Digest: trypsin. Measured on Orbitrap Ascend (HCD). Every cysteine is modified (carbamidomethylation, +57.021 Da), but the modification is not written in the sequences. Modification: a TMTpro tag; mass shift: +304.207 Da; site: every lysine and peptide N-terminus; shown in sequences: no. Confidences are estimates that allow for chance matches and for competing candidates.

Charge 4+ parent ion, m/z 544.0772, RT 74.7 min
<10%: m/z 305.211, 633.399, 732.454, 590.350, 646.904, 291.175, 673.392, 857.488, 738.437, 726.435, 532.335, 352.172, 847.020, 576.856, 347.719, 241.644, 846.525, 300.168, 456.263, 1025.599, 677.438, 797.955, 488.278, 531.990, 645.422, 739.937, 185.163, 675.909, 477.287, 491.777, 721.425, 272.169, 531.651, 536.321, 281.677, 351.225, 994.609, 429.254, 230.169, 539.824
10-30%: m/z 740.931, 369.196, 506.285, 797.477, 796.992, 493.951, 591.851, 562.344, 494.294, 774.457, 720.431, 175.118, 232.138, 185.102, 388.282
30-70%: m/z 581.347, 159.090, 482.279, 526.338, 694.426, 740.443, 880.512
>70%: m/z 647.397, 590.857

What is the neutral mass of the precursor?
Subtract 1.00728 from the m/z and multiply the result by 4: 2172.280 Da.

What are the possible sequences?
NSLKELWLVIHGR - firm, 99%

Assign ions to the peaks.
b6(2+) = 647.40; b5(2+) = 590.86; y5 = 581.35; imm W = 159.09; y4 = 482.28; b4(2+) = 526.34; y6 = 694.43; b7(2+) = 740.44; y7 = 880.51; y3 = 369.20; b2 = 506.29; internal KE = 562.34; y1 = 175.12; y2 = 232.14; y3(2+) = 185.10; intact tag = 305.21; y5(2+) = 291.18; y3-NH3 = 352.17; b9(2+) 13C = 847.02; y6(2+) = 347.72; y4(2+) = 241.64; b9(2+) = 846.53; internal LW = 300.17; b2-H2O = 488.28; prec-NH3(4+) = 539.82

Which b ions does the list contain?
b2, b4, b5, b6, b7 and b9.

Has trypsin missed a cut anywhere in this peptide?
After K4; 1 in total.

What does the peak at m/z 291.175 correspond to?
m/z 291.175 is assigned as y5(2+), that is, the last 5 residues (VIHGR), charge 2+.

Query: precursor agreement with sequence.
m/z (calc) = 544.0830; error = -10.6 ppm.